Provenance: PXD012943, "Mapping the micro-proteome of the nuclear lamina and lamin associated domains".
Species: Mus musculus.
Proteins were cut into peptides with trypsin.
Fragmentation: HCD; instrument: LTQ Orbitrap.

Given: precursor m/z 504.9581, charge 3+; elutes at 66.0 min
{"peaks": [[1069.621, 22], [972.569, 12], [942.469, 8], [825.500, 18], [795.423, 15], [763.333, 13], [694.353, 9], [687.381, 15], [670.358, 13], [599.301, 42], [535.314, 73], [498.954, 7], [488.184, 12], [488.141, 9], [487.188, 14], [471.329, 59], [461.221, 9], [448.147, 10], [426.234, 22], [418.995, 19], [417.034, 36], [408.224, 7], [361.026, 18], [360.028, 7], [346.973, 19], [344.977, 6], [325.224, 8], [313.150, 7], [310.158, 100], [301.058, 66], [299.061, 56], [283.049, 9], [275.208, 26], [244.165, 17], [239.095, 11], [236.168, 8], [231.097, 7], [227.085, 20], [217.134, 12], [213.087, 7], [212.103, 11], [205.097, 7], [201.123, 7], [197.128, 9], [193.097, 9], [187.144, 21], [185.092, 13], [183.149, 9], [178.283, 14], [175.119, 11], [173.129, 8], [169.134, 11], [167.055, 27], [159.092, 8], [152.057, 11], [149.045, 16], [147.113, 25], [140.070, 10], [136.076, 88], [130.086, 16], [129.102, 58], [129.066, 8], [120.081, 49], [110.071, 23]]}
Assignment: QTTLPFK[Biotin]PVKK - 90%
Modifications: biotinylation on K7
Calculated mass: 1511.8534 Da
Intensity explained: 38%
Bond coverage: 6 of 10
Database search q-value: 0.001
Source protein: DNA topoisomerase 2-alpha (Top2a, Q01320)
Location: 1273-1283
Interpreted peaks:
m/z 120.081: imm(F)
m/z 129.102: y1-H2O
m/z 130.086: y1-NH3
m/z 147.113: y1
m/z 212.103: b2-H2O
m/z 213.087: b2-NH3
m/z 236.168: y4++
m/z 275.208: y2
m/z 313.150: b3-H2O
m/z 325.224: PVK internal
m/z 426.234: b4-H2O
m/z 471.329: y4
m/z 498.954: precursor-H2O+++
m/z 535.314: y7++
m/z 599.301: PFK[Biotin] internal
m/z 670.358: b6-H2O
m/z 795.423: PFK[Biotin]PV internal
m/z 825.500: y5
m/z 972.569: y6
m/z 1069.621: y7